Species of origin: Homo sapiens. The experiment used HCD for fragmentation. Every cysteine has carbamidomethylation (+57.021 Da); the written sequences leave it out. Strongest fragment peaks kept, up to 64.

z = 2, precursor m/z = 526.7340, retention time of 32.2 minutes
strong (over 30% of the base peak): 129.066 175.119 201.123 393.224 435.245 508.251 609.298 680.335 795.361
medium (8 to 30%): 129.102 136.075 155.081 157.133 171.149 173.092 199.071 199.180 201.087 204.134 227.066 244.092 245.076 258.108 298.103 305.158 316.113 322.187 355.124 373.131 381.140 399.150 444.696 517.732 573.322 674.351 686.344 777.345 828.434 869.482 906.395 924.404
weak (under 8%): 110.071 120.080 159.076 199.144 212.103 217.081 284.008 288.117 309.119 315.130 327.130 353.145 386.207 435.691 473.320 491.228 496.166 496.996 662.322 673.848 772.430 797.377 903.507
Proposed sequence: GAEDATDAFR
Confidence: firm, 99%
Calculated mass: 1051.4571 Da | Bond coverage: 8 of 9 | Protein match: Fatty acid desaturase 3 (FADS3, Q9Y5Q0) | Neutral mass: 1051.453 Da | Order not fixed by the main ion series: G1-A2
Peak annotations:
m/z 120.080: imm(F)
m/z 129.066: b2+
m/z 155.081: int AT-H2O
m/z 173.092: int AT
m/z 175.119: y1+
m/z 199.071: int TD-H2O
m/z 201.087: int AE
m/z 217.081: int TD
m/z 227.066: int ED-H2O
m/z 245.076: int ED
m/z 258.108: b3+
m/z 288.117: int DAT
m/z 298.103: int AED-H2O
m/z 316.113: int AED
m/z 322.187: y2+
m/z 355.124: b4-H2O+
m/z 373.131: b4+
m/z 393.224: y3+
m/z 491.228: y4-NH3+
m/z 508.251: y4+
m/z 517.732: precursor-H2O++
m/z 609.298: y5+
m/z 662.322: y6-H2O+
m/z 680.335: y6+
m/z 777.345: y7-H2O+
m/z 795.361: y7+
m/z 906.395: y8-H2O+
m/z 924.404: y8+